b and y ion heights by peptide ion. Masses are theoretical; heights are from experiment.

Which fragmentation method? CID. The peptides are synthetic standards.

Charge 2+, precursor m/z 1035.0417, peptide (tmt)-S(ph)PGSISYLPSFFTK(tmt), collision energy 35
m=955.545 i=100 <y6>
m=1672.915 i=56 <y13>
m=1318.724 i=36 <y9>
m=1068.629 i=29 <y7>
m=1114.538 i=29 <b8>
m=397.169 i=19 <b1>
m=1231.692 i=16 <y8>
m=1431.808 i=14 <y10>
m=624.392 i=8 <y3>
m=1518.841 i=7 <y11>
m=551.243 i=6 <b3>
m=771.460 i=6 <y4>
m=477.323 i=5 <y2>
m=376.276 i=4 <y1>
m=836.961 i=4 <y13++>
m=858.492 i=4 <y5>
m=1001.454 i=3 <b7>
m=751.359 i=2 <b5>
m=1575.862 i=2 <y12>
m=1592.760 i=2 <b12>
m=838.391 i=1 <b6>

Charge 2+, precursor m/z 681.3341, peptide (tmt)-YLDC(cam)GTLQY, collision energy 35
m=939.444 i=100 <b6>
m=1052.528 i=77 <b7>
m=310.140 i=32 <y2>
m=621.345 i=18 <b3>
m=423.224 i=14 <y3>
m=506.318 i=12 <b2>
m=781.375 i=12 <b4>
m=741.324 i=8 <y6>
m=838.397 i=8 <b5>
m=856.351 i=8 <y7>
m=1180.587 i=8 <b8>
m=581.293 i=7 <y5>
m=393.234 i=4 <b1>
m=524.271 i=4 <y4>
m=969.435 i=4 <y8>

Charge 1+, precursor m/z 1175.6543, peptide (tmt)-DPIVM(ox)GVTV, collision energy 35
m=957.528 i=100 <b7>
m=1058.575 i=45 <b8>
m=654.402 i=43 <b4>
m=831.464 i=29 <y8>
m=801.438 i=26 <b5>
m=555.334 i=21 <b3>
m=858.459 i=18 <b6>
m=345.197 i=6 <b1>
m=442.250 i=3 <b2>
m=621.328 i=1 <y6>

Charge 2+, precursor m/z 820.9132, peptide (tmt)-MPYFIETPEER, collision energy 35
m=1280.616 i=100 <y10>
m=361.211 i=47 <b1>
m=631.305 i=43 <y5>
m=1010.522 i=39 <b6>
m=1337.665 i=20 <b9>
m=304.162 i=18 <y2>
m=1111.570 i=18 <b7>
m=768.395 i=13 <b4>
m=881.479 i=11 <b5>
m=760.347 i=10 <y6>
m=1020.500 i=10 <y8>
m=1466.708 i=9 <b10>
m=530.257 i=8 <y4>
m=873.431 i=8 <y7>
m=621.327 i=7 <b3>
m=640.812 i=4 <y10++>
m=1183.563 i=3 <y9>
m=458.263 i=1 <b2>

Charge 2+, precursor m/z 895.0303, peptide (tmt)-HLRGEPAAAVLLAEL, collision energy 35
m=672.901 i=100 <b11++>
m=729.443 i=69 <b12++>
m=616.359 i=68 <b10++>
m=829.483 i=60 <b14++>
m=764.962 i=45 <b13++>
m=566.825 i=30 <b9++>
m=822.478 i=13 <b5>
m=1231.711 i=10 <b10>
m=531.306 i=7 <b8++>
m=1132.642 i=6 <b9>
m=1344.795 i=6 <b11>
m=1061.605 i=4 <b8>
m=558.350 i=3 <y5>
m=636.414 i=3 <b3>
m=693.436 i=3 <b4>
m=728.455 i=3 <y7>
m=990.568 i=3 <b7>
m=495.788 i=2 <b7++>
m=967.582 i=2 <y10>
m=1457.879 i=2 <b12>
m=480.313 i=1 <b2>
m=657.418 i=1 <y6>
m=870.529 i=1 <y9>
m=1528.916 i=1 <b13>

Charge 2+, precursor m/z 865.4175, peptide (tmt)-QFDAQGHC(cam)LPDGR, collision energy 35
m=620.324 i=100 <b3>
m=1110.511 i=78 <y10>
m=1498.695 i=44 <b11>
m=819.420 i=22 <b5>
m=1286.615 i=17 <b9>
m=911.415 i=13 <y8>
m=1013.500 i=13 <b7>
m=444.220 i=12 <y4>
m=717.335 i=11 <y6>
m=358.229 i=10 <b1>
m=1173.531 i=10 <b8>
m=1372.606 i=10 <y12>
m=587.269 i=9 <b8++>
m=876.441 i=8 <b6>
m=1225.538 i=8 <y11>
m=505.297 i=7 <b2>
m=557.304 i=7 <y5>
m=643.811 i=7 <b9++>
m=691.361 i=7 <b4>
m=749.851 i=6 <b11++>
m=692.337 i=4 <b10++>
m=778.362 i=4 <b12++>
m=854.394 i=4 <y7>
m=1039.474 i=4 <y9>
m=359.171 i=3 <y6++>
m=507.254 i=3 <b7++>
m=1555.716 i=3 <b12>
m=427.701 i=2 <y7++>
m=686.807 i=2 <y12++>
m=1383.668 i=2 <b10>
m=347.167 i=1 <y3>
m=613.273 i=1 <y11++>

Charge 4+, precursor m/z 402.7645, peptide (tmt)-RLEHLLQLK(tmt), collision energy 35
m=496.316 i=100 <b6++>
m=373.899 i=93 <b7+++>
m=439.774 i=45 <b5++>
m=376.276 i=41 <y1>
m=560.345 i=35 <b7++>
m=489.360 i=34 <y2>
m=383.232 i=15 <b4++>
m=331.213 i=9 <b6+++>
m=411.594 i=8 <b8+++>
m=490.826 i=8 <y6++>
m=617.418 i=6 <y3>
m=245.184 i=5 <y2++>

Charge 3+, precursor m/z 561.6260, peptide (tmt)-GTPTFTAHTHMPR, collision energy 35
m=540.271 i=100 <y4>
m=549.269 i=81 <y9++>
m=641.319 i=62 <y5>
m=905.493 i=41 <b7>
m=521.780 i=31 <b8++>
m=778.378 i=31 <y6>
m=586.340 i=28 <b4>
m=706.353 i=28 <b11++>
m=389.693 i=22 <y6++>
m=403.212 i=19 <y3>
m=733.408 i=19 <b5>
m=572.303 i=16 <b9++>
m=272.172 i=12 <y2>
m=640.833 i=12 <b10++>
m=849.415 i=12 <y7>
m=599.793 i=9 <y10++>
m=834.456 i=9 <b6>
m=175.119 i=6 <y1>
m=388.239 i=6 <b2>
m=425.211 i=6 <y7++>
m=475.735 i=6 <y8++>
m=950.463 i=6 <y8>
m=270.639 i=3 <y4++>
m=287.192 i=3 <b1>
m=321.163 i=3 <y5++>
m=698.843 i=3 <y12++>

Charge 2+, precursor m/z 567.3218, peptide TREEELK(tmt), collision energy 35
m=489.360 i=100 <y2>
m=376.276 i=78 <y1>
m=618.402 i=76 <y3>
m=645.284 i=61 <b5>
m=876.488 i=55 <y5>
m=516.241 i=53 <b4>
m=747.445 i=38 <y4>
m=758.368 i=21 <b6>
m=258.156 i=15 <b2>
m=387.199 i=9 <b3>
m=374.226 i=3 <y4++>
m=379.688 i=1 <b6++>
m=1032.589 i=1 <y6>

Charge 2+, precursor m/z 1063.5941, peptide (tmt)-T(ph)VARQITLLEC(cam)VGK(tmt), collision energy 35
m=858.506 i=100 <y13++>
m=978.534 i=68 <b6>
m=934.523 i=63 <y6>
m=692.396 i=52 <y4>
m=1148.655 i=42 <y8>
m=821.439 i=38 <y5>
m=376.276 i=32 <y1>
m=808.971 i=32 <y12++>
m=865.449 i=31 <b5>
m=1047.607 i=28 <y7>
m=433.297 i=27 <y2>
m=875.960 i=22 <b13++>
m=1434.792 i=22 <b10>
m=1616.936 i=22 <y12>
m=1305.749 i=21 <b9>
m=1389.797 i=20 <y10>
m=1261.739 i=17 <y9>
m=532.366 i=16 <y3>
m=773.453 i=16 <y11++>
m=1716.004 i=12 <y13>
m=1192.665 i=11 <b8>
m=1545.898 i=10 <y11>
m=1750.912 i=10 <b13>
m=695.402 i=9 <y10++>
m=581.290 i=8 <b3>
m=1594.823 i=8 <b11>
m=596.836 i=7 <b8++>
m=737.391 i=7 <b4>
m=1693.891 i=7 <b12>
m=411.184 i=6 <b1>
m=653.378 i=6 <b9++>
m=717.900 i=6 <b10++>
m=847.449 i=6 <b12++>
m=1079.581 i=6 <b7>
m=540.294 i=5 <b7++>
m=631.373 i=4 <y9++>
m=797.915 i=4 <b11++>
m=510.253 i=2 <b2>
m=574.831 i=2 <y8++>

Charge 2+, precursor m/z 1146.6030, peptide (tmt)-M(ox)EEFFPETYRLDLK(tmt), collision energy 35
m=489.360 i=100 <y2>
m=1363.778 i=80 <y9>
m=1803.846 i=72 <b12>
m=902.427 i=56 <b12++>
m=376.276 i=32 <y1>
m=893.982 i=28 <y12++>
m=929.428 i=28 <b5>
m=1510.847 i=28 <y10>
m=1036.635 i=20 <y6>
m=1657.915 i=20 <y11>
m=1786.958 i=20 <y12>
m=782.359 i=16 <b4>
m=829.461 i=16 <y11++>
m=958.504 i=16 <y13++>
m=1916.930 i=16 <b13>
m=635.291 i=12 <b3>
m=1916.000 i=12 <y13>
m=717.471 i=8 <y4>
m=1155.523 i=8 <b7>
m=1256.571 i=8 <b8>
m=377.206 i=4 <b1>
m=506.248 i=4 <b2>
m=604.387 i=4 <y3>
m=682.393 i=4 <y9++>
m=788.371 i=4 <b10++>
m=873.572 i=4 <y5>
m=1688.819 i=4 <b11>

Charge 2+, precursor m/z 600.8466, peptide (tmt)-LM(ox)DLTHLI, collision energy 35
m=478.757 i=100 <b6++>
m=535.299 i=98 <b7++>
m=819.448 i=23 <b5>
m=956.507 i=10 <b6>
m=382.245 i=8 <y3>
m=718.401 i=5 <b4>
m=245.186 i=3 <y2>
m=483.293 i=3 <y4>
m=605.317 i=3 <b3>
m=343.254 i=2 <b1>
m=490.290 i=1 <b2>
m=858.439 i=1 <y7>

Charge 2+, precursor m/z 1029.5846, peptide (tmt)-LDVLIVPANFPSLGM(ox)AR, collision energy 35
m=882.586 i=100 <b6>
m=1176.583 i=90 <y11>
m=783.518 i=85 <b5>
m=670.434 i=56 <b4>
m=458.281 i=41 <b2>
m=1275.651 i=33 <y12>
m=557.350 i=31 <b3>
m=1388.735 i=18 <y13>
m=1501.820 i=10 <y14>
m=1600.888 i=10 <y15>
m=1311.787 i=8 <b10>
m=343.254 i=5 <b1>
m=747.382 i=5 <y7>
m=894.450 i=3 <y8>
m=1164.719 i=3 <b9>
m=1715.915 i=3 <y16>

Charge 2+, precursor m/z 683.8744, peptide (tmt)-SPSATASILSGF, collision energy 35
m=944.525 i=100 <b8>
m=423.224 i=54 <y4>
m=1057.609 i=54 <b9>
m=536.308 i=29 <y5>
m=744.409 i=29 <b6>
m=310.140 i=21 <y3>
m=623.340 i=21 <y6>
m=831.441 i=21 <b7>
m=795.425 i=12 <y8>
m=317.202 i=8 <b1>
m=1050.547 i=8 <y11>
m=223.108 i=4 <y2>
m=501.287 i=4 <b3>
m=673.372 i=4 <b5>
m=694.377 i=4 <y7>